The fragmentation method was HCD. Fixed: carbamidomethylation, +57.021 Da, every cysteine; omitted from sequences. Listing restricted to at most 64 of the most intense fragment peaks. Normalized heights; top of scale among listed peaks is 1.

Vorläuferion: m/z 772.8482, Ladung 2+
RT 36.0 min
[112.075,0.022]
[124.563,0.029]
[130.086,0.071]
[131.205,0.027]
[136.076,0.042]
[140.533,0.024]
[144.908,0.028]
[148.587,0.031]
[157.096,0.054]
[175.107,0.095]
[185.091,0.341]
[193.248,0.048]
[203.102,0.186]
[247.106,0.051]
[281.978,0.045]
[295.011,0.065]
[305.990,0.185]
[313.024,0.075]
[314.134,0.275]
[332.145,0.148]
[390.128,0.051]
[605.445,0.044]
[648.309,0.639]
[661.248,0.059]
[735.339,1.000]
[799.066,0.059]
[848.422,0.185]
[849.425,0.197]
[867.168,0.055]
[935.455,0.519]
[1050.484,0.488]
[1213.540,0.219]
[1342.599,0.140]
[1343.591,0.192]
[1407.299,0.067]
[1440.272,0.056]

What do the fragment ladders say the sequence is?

Precursor record: m/z 772.8482 | charge 2+ | neutral mass 1543.682 Da.

y ions read from the C-terminal end; the starting point is water plus a proton (19.018):
y 648.309: +629.291 = a gap that this step does not resolve
y 735.339: +87.030 = S
y 848.422: +113.083 = L/I
y 935.455: +87.033 = S
y 1050.484: +115.029 = D
y 1213.540: +163.056 = Y
y 1342.599: +129.059 = E
Step from the last y ion to MH+: 202.09 = a gap that could be A + M, or T + T

The b series is read from the N-terminus and starts from a proton (1.007):
b2 203.102: +202.095 = a gap that could be A + M, or T + T
b3 332.145: +129.043 = E

Reading, N- to C-terminus: {202.095}EYDSLS{629.291} (unresolved stretches are given as masses). L is written for L/I.

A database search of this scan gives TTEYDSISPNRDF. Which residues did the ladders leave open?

TT weighs 202.095, for the gap of 202.095.
PNRDF weighs 629.292, for the gap of 629.291.
Calculated mass 1543.679 Da; observed 1543.682 Da.

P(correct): 99%
Assignments: y5 (648.309), y6 (735.339), y7 (848.422), y8 (935.455), y9 (1050.484), y10 (1213.540), y11 (1342.599), b2 (203.102), b3 (332.145), b2-18 (185.091), b3-18 (314.134), a2 (175.107), immonium Y (136.076), y7 isotope (849.425), y11 isotope (1343.591)